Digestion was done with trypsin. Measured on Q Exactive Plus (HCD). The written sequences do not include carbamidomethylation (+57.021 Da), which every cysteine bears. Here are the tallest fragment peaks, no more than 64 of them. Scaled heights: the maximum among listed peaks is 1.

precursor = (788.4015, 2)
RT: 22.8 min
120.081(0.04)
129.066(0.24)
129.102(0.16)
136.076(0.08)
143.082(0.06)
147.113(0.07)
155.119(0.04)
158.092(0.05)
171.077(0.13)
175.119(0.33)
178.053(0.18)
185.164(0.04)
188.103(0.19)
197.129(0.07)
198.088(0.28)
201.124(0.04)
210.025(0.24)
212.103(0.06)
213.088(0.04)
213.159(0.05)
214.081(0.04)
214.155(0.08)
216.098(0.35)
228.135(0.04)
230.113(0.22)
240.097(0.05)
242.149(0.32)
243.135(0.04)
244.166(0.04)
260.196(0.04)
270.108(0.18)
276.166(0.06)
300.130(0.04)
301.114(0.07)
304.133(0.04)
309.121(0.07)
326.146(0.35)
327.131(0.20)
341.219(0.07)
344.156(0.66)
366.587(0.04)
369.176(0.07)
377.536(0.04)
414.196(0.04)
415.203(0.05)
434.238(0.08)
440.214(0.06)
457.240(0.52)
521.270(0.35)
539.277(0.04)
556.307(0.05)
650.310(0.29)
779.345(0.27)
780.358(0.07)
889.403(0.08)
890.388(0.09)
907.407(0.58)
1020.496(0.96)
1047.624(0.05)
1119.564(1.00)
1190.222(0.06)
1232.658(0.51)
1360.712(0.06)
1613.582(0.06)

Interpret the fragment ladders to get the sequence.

With m/z 788.4015 and charge 2+, the precursor has a neutral mass of 1574.788 Da.

The y series goes from the C-terminus, and its starting value is water plus a proton (19.018):
y1 175.119: +156.101 = R
y2 276.166: +101.047 = T
y4 434.238: +158.072 = a gap consistent with A + S, or G + T
y5 521.270: +87.032 = S
y6 650.310: +129.040 = E
y7 779.345: +129.035 = E
y8 907.407: +128.062 = Q
y9 1020.496: +113.089 = L/I
y10 1119.564: +99.068 = V
y11 1232.658: +113.094 = L/I
y12 1360.712: +128.054 = Q
From the last y ion to the intact peptide (MH+): 215.08 = a gap consistent with N + T, or Q + S

The b series goes from the N-terminus, and its starting value is a proton (1.007):
b2 216.098: +215.091 = a gap consistent with N + T, or Q + S
b3 344.156: +128.058 = Q
b4 457.240: +113.084 = L/I
b5 556.307: +99.067 = V

These steps get as far as (215.091 Da)QLVLQEES(158.072 Da)TR, leaving the gaps open. L stands for leucine or isoleucine, which have the same mass.

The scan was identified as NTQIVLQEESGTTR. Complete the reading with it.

215.091 = NT (calculated 215.091)
158.072 = GT (calculated 158.069)
Calculated mass 1574.790 Da; observed 1574.788 Da.

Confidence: very high, 99%
Matched peaks: {"175.12": "y1", "276.17": "y2", "434.24": "y4", "521.27": "y5", "650.31": "y6", "779.35": "y7", "907.41": "y8", "1020.50": "y9", "1119.56": "y10", "1232.66": "y11", "1360.71": "y12", "216.10": "b2", "344.16": "b3", "457.24": "b4", "556.31": "b5", "158.09": "y1-NH3", "889.40": "y8-H2O", "890.39": "y8-NH3", "198.09": "b2-H2O", "326.15": "b3-H2O", "327.13": "b3-NH3", "440.21": "b4-NH3", "539.28": "b5-NH3", "188.10": "a2", "185.16": "internal IV-CO", "212.10": "internal TQ-H2O", "213.16": "internal IV", "214.16": "internal QI-CO", "230.11": "internal TQ", "242.15": "internal QI", "341.22": "internal QIV"}